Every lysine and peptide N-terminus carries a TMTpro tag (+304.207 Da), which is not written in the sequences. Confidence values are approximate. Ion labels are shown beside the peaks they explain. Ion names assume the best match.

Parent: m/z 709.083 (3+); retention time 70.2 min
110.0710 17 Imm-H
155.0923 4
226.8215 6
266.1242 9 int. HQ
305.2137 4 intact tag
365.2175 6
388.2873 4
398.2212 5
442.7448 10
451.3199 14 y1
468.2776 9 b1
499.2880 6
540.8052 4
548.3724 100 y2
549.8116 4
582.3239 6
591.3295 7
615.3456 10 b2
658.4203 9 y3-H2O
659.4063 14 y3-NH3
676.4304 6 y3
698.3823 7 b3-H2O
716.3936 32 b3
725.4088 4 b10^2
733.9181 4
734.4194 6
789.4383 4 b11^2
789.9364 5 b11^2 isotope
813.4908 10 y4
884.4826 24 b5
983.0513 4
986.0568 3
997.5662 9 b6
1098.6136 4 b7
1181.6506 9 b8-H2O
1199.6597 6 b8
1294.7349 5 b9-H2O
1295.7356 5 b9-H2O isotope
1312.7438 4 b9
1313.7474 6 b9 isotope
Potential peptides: {"YFTPALTTIHQPK": 0.99}
Molecular formula: C88[13C]14H159N19[15N]4O25 | Intensity explained: 81% | Bond coverage: 11 of 12 | Measured neutral mass: 2124.227 Da

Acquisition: The proteins underwent trypsin digestion. Acquisition instrument: Orbitrap Fusion Lumos.